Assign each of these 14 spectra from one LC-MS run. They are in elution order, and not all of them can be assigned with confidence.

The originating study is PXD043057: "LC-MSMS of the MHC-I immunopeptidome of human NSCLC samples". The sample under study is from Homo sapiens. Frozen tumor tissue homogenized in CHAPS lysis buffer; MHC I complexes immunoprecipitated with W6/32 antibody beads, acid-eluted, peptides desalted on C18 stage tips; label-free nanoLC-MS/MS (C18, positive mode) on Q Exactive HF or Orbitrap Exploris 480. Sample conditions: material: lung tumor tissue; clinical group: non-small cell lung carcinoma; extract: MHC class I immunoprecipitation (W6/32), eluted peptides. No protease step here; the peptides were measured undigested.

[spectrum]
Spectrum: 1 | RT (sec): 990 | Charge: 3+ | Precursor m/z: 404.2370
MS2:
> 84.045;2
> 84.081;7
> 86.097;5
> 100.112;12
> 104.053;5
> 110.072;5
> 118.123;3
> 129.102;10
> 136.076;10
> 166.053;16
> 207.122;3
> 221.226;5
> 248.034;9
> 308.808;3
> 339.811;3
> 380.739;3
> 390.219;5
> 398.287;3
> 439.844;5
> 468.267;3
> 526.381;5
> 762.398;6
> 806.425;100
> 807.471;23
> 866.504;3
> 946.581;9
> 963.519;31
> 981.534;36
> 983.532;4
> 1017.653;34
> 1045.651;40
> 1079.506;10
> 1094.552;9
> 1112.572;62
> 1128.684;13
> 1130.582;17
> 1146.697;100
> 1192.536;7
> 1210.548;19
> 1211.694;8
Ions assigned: 84.045 is imm. E-H2O, 84.081 is imm. K-NH3, 86.097 is imm. L/I, 104.053 is imm. M, 136.076 is imm. Y, 166.053 is y1, 398.287 is b3, 526.381 is b4, 946.581 is b7, 1017.653 is a8, 1045.651 is b8
Sequence: RLKKKEYVM(ox) (0.90)
Theoretical neutral mass: 1209.6904 Da
Mass error: -1.0 ppm
Share of listed intensity explained: 21%
Bond coverage: 4 of 8
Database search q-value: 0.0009
Organism: Homo sapiens

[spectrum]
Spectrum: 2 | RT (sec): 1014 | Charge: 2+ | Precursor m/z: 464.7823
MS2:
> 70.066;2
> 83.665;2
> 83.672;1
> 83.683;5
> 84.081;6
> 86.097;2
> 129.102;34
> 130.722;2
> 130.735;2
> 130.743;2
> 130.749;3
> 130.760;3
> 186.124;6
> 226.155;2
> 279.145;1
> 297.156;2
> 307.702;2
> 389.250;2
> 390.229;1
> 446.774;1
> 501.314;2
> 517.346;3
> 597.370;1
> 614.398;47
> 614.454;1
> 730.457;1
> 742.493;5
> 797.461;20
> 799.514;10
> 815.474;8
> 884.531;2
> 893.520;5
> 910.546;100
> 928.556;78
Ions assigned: 70.066 is imm. P, 84.081 is imm. K-NH3, 86.097 is imm. L/I, 297.156 is b3-H2O, 307.702 is y5++, 389.250 is y3, 390.229 is b7-H2O++, 517.346 is y4, 597.370 is y5-NH3, 614.398 is y5, 742.493 is y6, 797.461 is b7, 799.514 is y7, 928.556 is p
Sequence: EGKPKRTL (0.99)
Theoretical neutral mass: 927.5502 Da
Mass error: -0.1 ppm
Share of listed intensity explained: 50%
Bond coverage: 6 of 7
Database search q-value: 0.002
Organism: Homo sapiens

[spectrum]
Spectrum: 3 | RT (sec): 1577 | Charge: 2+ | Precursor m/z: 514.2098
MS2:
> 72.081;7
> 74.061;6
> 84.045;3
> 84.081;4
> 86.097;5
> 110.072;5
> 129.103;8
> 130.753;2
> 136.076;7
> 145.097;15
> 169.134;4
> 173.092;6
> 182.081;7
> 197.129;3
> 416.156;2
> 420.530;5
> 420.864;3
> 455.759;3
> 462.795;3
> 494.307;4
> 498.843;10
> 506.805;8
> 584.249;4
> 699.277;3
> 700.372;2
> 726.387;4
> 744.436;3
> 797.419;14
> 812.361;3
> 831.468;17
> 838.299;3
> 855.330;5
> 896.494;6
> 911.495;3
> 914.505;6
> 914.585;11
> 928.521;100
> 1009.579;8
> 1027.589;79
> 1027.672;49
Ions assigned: 74.061 is a1, 110.072 is imm. H, 136.076 is imm. Y, 145.097 is a2, 173.092 is b2, 182.081 is y1, 838.299 is y7-NH3, 855.330 is y7
Sequence: TADYHSNGY (0.90)
Theoretical neutral mass: 1026.4043 Da
Mass error: +0.7 ppm
Share of listed intensity explained: 12%
Bond coverage: 2 of 8
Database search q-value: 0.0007
Organism: Homo sapiens

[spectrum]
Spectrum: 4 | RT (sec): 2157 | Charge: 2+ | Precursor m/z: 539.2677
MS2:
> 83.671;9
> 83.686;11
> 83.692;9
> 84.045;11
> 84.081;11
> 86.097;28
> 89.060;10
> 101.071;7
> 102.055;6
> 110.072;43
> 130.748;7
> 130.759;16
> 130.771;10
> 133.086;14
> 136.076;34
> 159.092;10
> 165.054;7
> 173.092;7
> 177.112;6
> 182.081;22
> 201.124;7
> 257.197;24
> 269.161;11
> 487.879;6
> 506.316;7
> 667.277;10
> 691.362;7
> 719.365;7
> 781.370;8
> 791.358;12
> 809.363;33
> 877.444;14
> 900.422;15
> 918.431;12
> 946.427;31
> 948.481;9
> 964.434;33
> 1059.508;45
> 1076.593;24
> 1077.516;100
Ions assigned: 84.045 is imm. E-H2O, 86.097 is imm. L/I, 102.055 is a1, 110.072 is imm. H, 159.092 is imm. W, 173.092 is a2, 269.161 is y2, 691.362 is y5, 781.370 is a6, 791.358 is b6-H2O, 809.363 is b6, 877.444 is y6, 918.431 is a7, 946.427 is b7, 948.481 is y7, 1077.516 is p
Sequence: EAWERHHL (0.98)
Theoretical neutral mass: 1076.5152 Da
Mass error: +5.3 ppm
Share of listed intensity explained: 49%
Bond coverage: 5 of 7
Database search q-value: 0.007
Organism: Homo sapiens

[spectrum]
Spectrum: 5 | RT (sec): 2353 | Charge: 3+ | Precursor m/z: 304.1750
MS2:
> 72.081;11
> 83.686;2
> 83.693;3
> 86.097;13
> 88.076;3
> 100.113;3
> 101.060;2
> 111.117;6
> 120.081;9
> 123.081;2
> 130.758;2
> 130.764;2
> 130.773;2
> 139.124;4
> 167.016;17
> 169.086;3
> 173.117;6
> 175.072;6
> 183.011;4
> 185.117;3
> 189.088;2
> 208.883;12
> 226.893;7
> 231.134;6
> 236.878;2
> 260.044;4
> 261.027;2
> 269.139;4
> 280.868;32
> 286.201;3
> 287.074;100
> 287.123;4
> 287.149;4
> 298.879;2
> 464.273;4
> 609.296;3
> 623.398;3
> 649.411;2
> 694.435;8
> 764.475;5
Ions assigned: 72.081 is imm. V, 86.097 is imm. L/I, 189.088 is a2, 623.398 is y5, 694.435 is y6
Sequence: DTAVRHVL (0.90)
Theoretical neutral mass: 909.5032 Da
Mass error: -0.0 ppm
Share of listed intensity explained: 12%
Bond coverage: 2 of 7
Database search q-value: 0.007
Organism: Homo sapiens

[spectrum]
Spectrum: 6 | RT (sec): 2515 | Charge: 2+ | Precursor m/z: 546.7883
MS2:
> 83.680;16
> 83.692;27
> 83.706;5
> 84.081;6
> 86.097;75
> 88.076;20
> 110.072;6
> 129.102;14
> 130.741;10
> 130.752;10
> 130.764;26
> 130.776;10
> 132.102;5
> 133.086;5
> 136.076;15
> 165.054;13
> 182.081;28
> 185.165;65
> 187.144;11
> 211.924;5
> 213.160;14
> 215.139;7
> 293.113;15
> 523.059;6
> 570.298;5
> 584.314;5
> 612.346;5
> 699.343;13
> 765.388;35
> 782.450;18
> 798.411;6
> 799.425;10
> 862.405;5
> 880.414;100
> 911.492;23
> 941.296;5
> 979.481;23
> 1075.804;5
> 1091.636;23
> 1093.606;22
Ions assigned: 86.097 is imm. L/I, 136.076 is imm. Y, 182.081 is y1, 185.165 is a2, 213.160 is b2, 293.113 is y2-H2O, 612.346 is b5, 765.388 is y6, 782.450 is b7, 862.405 is y7-H2O, 880.414 is y7, 911.492 is b8, 979.481 is y8
Sequence: LVDQRVAEY (0.99)
Theoretical neutral mass: 1091.5611 Da
Mass error: +0.8 ppm
Share of listed intensity explained: 59%
Bond coverage: 6 of 8
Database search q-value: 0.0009
Organism: Homo sapiens

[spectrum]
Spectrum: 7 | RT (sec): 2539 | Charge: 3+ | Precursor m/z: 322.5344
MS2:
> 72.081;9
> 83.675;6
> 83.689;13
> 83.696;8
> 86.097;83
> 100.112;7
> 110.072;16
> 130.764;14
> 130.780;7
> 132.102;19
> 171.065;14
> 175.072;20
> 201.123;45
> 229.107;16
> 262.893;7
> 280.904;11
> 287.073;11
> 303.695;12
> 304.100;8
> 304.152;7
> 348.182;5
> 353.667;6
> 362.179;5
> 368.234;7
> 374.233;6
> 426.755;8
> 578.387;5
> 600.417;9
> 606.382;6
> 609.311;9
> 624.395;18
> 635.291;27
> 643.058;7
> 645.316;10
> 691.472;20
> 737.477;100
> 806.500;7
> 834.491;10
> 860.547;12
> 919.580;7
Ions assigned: 86.097 is imm. L/I, 110.072 is imm. H, 132.102 is y1, 201.123 is a2, 600.417 is y5, 737.477 is y6, 806.500 is a7, 834.491 is b7
Sequence: DIHKRIAL (0.65)

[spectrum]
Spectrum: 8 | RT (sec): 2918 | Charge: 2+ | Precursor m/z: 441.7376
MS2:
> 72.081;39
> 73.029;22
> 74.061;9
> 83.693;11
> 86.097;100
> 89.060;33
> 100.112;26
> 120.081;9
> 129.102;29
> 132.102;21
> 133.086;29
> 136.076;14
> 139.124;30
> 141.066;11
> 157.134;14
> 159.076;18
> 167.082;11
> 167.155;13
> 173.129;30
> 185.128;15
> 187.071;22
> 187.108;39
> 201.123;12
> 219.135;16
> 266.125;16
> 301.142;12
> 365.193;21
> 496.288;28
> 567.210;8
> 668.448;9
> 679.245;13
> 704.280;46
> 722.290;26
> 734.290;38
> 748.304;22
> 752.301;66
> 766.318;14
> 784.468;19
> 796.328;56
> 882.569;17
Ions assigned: 72.081 is imm. V, 74.061 is imm. T, 86.097 is imm. L/I, 132.102 is y1, 159.076 is a2, 187.071 is b2, 365.193 is y3-H2O, 496.288 is y4
Sequence: DATVIHNI (0.50) or GETVAGHVL (0.10)

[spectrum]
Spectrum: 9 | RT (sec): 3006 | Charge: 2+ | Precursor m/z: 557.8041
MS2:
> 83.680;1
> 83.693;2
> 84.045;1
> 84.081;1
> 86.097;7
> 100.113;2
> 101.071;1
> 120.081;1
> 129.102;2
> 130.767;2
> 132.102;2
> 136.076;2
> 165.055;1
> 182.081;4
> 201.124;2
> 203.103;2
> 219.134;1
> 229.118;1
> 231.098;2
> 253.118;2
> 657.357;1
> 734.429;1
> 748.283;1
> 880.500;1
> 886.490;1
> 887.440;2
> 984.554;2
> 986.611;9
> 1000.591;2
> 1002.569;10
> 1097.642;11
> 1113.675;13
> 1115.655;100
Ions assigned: 84.045 is imm. Q-NH3, 86.097 is imm. L/I, 101.071 is imm. Q, 120.081 is imm. F, 201.124 is a2, 229.118 is b2, 253.118 is y2, 734.429 is b6, 886.490 is y7
Sequence: DILVRHQSF (0.90)
Theoretical neutral mass: 1113.5931 Da
Mass error: +0.5 ppm
Share of listed intensity explained: 9%
Bond coverage: 3 of 8
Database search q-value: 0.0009
Organism: Homo sapiens

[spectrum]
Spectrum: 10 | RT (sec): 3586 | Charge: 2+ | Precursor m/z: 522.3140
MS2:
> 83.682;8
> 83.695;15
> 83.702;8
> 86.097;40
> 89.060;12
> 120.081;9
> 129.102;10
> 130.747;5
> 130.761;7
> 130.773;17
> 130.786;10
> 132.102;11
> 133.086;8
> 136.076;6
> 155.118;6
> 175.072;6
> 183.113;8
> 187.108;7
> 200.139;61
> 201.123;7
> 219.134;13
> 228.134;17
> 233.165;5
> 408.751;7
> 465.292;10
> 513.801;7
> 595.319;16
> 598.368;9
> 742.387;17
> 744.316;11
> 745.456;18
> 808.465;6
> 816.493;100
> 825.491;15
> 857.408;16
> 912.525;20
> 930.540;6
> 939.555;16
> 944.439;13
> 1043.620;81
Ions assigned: 86.097 is imm. L/I, 132.102 is y1, 200.139 is a2, 201.123 is y2-H2O, 219.134 is y2, 228.134 is b2, 408.751 is y7++, 465.292 is y8++, 513.801 is p-NH3++, 745.456 is y6, 808.465 is b7-NH3, 816.493 is y7, 825.491 is b7, 912.525 is b8, 1043.620 is p
Sequence: NLAERIKSL (0.99)
Theoretical neutral mass: 1042.6135 Da
Mass error: -0.0 ppm
Share of listed intensity explained: 62%
Bond coverage: 5 of 8
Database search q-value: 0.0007
Organism: Homo sapiens

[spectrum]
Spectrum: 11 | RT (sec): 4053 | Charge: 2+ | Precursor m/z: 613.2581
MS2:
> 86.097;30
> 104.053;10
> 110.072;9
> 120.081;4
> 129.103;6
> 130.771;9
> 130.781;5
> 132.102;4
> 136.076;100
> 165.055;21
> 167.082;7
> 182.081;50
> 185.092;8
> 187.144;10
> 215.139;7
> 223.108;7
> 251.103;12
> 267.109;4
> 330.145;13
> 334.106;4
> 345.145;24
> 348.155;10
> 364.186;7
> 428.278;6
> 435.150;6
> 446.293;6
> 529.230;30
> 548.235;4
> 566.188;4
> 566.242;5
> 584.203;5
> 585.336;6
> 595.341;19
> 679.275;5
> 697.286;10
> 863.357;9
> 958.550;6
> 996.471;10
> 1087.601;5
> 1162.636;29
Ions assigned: 86.097 is imm. L/I, 104.053 is imm. M, 136.076 is imm. Y, 167.082 is internal PS-H2O, 182.081 is y1, 185.092 is internal PS, 223.108 is internal SY-CO, 251.103 is internal SY, 330.145 is internal PSY-H2O, 334.106 is b3, 345.145 is y2, 348.155 is internal PSY, 364.186 is internal SYL, 529.230 is y4, 566.188 is b5-H2O, 584.203 is b5, 679.275 is b6-H2O, 697.286 is b6, 863.357 is b8-H2O
Sequence: MSDSYLPSYY (0.99)
Theoretical neutral mass: 1224.5009 Da
Mass error: +0.6 ppm
Share of listed intensity explained: 65%
Bond coverage: 5 of 9
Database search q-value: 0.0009
Organism: Homo sapiens

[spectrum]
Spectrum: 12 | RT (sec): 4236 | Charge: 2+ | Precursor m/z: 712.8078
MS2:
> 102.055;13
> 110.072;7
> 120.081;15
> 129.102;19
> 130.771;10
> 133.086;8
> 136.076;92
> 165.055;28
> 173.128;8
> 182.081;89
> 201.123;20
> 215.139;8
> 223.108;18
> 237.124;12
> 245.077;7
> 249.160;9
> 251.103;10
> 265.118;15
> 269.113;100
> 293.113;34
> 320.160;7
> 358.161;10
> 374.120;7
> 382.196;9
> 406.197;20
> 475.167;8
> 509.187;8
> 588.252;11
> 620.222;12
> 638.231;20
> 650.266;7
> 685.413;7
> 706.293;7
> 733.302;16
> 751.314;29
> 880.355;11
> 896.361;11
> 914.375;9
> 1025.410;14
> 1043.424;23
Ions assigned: 102.055 is imm. E, 136.076 is imm. Y, 173.128 is internal LS-CO, 182.081 is y1, 201.123 is internal LS, 237.124 is a2, 245.077 is internal ED, 251.103 is y2-H2O, 265.118 is b2, 269.113 is y2, 293.113 is internal YE, 358.161 is internal DEI, 374.120 is internal EDE, 382.196 is y3, 406.197 is internal EIY, 475.167 is internal TEDE, 509.187 is b4, 620.222 is b5-H2O, 638.231 is b5, 733.302 is b6-H2O, 751.314 is b6, 896.361 is b7-H2O, 914.375 is b7, 1025.410 is b8-H2O, 1043.424 is b8
Sequence: YTEDEIYELSY (0.99)
Theoretical neutral mass: 1423.6031 Da
Mass error: -1.4 ppm
Share of listed intensity explained: 78%
Bond coverage: 8 of 10
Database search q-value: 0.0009

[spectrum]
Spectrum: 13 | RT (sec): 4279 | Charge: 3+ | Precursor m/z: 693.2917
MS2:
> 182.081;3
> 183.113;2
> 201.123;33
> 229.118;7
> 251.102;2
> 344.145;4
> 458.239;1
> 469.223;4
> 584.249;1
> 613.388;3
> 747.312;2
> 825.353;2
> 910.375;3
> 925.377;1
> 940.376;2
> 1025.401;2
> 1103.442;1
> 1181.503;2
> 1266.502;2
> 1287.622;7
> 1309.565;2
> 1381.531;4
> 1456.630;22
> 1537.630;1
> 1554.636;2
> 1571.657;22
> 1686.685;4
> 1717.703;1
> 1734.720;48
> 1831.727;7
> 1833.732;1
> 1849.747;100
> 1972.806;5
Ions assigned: 182.081 is y1, 201.123 is a2, 229.118 is b2, 344.145 is b3, 469.223 is y3, 584.249 is y4, 747.312 is y5, 910.375 is y6, 925.377 is y13++, 940.376 is b14-NH3++, 1025.401 is y7, 1181.503 is y8, 1309.565 is y9, 1456.630 is y10, 1554.636 is y11-NH3, 1571.657 is y11, 1717.703 is y12-NH3, 1734.720 is y12, 1831.727 is y13-H2O, 1849.747 is y13
Sequence: DLDYDFQRDYYDRMY (0.99)
Theoretical neutral mass: 2076.8524 Da
Mass error: +0.4 ppm
Share of listed intensity explained: 89%
Bond coverage: 12 of 14
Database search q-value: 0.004
Organism: Homo sapiens

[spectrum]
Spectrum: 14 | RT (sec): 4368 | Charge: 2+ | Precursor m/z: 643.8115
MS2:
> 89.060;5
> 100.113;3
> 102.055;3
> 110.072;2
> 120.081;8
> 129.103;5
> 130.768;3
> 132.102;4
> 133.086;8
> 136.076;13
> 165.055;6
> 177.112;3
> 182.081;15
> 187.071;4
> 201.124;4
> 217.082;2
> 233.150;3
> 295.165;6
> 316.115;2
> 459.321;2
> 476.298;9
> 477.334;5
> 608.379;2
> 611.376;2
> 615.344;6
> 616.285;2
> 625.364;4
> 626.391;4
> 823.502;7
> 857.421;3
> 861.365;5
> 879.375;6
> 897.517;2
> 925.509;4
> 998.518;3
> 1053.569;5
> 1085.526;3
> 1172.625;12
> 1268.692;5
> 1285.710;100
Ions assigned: 102.055 is a1, 136.076 is imm. Y, 182.081 is y1, 295.165 is y2, 861.365 is b8-H2O, 879.375 is b8
Sequence: ETEVYEGALLY (0.90)
Theoretical neutral mass: 1285.6078 Da
Mass error: +0.5 ppm
Share of listed intensity explained: 17%
Bond coverage: 3 of 10
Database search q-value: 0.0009
Organism: Homo sapiens